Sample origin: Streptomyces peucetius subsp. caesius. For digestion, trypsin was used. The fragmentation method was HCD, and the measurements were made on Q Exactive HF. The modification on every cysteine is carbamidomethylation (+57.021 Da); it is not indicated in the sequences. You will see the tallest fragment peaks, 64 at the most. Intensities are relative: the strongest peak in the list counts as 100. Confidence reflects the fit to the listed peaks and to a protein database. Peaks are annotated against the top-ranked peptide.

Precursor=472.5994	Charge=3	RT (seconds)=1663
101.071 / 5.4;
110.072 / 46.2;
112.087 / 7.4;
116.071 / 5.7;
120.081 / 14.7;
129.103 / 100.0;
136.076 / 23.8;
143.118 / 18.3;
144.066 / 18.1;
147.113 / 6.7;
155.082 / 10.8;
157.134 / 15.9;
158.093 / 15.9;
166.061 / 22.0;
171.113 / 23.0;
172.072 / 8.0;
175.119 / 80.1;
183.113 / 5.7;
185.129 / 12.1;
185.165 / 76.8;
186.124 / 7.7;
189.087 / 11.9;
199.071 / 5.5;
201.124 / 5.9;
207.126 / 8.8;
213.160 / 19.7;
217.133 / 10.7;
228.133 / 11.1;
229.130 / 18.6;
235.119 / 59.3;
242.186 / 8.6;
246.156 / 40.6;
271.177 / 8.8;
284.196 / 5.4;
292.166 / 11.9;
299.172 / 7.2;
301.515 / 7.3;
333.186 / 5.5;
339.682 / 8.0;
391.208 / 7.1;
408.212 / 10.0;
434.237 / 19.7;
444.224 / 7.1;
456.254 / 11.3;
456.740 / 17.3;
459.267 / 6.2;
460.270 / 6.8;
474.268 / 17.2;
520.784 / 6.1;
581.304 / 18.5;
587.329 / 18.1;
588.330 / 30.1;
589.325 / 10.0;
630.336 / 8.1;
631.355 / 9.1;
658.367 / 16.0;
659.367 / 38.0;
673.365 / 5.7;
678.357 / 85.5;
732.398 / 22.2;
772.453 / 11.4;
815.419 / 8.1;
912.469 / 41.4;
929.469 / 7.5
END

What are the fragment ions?
175.119: y1 +R
333.186: y3 +GT
434.237: y4 +T
581.304: y5 +F
678.357: y6 +P
339.682: y6^2
815.419: y7 +H
408.212: y7^2
912.469: y8 +P
456.740: y8^2
520.784: y9^2 +K
213.160: b2 +VI
158.093: y1-17
185.165: a2
207.126: int. PH-28
235.119: int. PH
292.166: int. YK
460.270: int. KPHP
110.072: immonium H
112.087: immonium R-17
120.081: immonium F
136.076: immonium Y

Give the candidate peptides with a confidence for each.
VIYKPHPFTGTR
How sure: 99%
Other contenders: none found
Probable second peptide in the scan: VAIAGAGAVGR (2+, m/z 471.28): b2 171.113, b3 284.196, y5 459.267, y7 587.329, y8 658.367